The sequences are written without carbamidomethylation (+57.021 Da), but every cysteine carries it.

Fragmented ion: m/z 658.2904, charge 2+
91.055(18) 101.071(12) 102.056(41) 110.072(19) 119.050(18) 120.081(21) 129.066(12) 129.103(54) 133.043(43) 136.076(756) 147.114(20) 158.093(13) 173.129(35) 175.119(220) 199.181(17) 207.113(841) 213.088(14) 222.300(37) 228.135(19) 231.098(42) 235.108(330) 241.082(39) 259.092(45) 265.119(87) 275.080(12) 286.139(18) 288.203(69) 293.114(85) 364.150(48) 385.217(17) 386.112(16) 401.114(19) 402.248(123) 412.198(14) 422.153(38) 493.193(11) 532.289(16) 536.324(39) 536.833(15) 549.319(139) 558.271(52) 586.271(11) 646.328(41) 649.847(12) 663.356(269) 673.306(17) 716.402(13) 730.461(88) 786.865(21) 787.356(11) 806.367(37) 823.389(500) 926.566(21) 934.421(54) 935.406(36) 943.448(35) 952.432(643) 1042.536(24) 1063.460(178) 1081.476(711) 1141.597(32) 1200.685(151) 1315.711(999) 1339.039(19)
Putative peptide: AYEECNFNLR (confidence 0.99)
Precursor error: -0.0 ppm; Matched intensity: 75%
Interpreted peaks:
| m/z | ion |
|---|---|
| 207.113 | a2 |
| 136.076 | Imm-Y |
| 1081.476 | y8 |
| 952.432 | y7 |
| 823.389 | y6 |
| 235.108 | b2 |
| 663.356 | y5 |
| 175.119 | y1 |
| 1063.460 | y8-18 |
| 549.319 | y4 |
| 402.248 | y3 |
| 265.119 | int(YE-28) |
| 293.114 | int(YE) |
| 288.203 | y2 |
| 934.421 | y7-18 |
| 364.150 | b3 |
| 259.092 | int(EE) |
| 133.043 | Imm-C(cam) |
| 231.098 | int(EE-28) |
| 646.328 | y5-17 |
| 102.056 | Imm-E |
| 241.082 | int(EE-18) |
| 422.153 | int(YEE) |
| 806.367 | y6-17 |
| 935.406 | y7-17 |
| 120.081 | Imm-F |
| 228.135 | int(NL) |
| 385.217 | y3-17 |
| 532.289 | y4-17 |
| 412.198 | y6^2+ |
| 158.093 | y1-17 |
| 275.080 | int(CN) |
| 493.193 | b4 |

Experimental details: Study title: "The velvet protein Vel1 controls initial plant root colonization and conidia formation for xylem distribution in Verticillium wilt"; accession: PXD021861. Origin (species): Verticillium dahliae JR2. Experimental condition: strain: JR2; material: mycelium; medium: potato dextrose medium; time: 72 h growth; extract: GFP-Trap affinity pull-down. The digestion used trypsin. For these measurements the instrument was Q Exactive HF. The peak lists were processed by MaxQuant, which moves fragments of known charge to their 1+ m/z.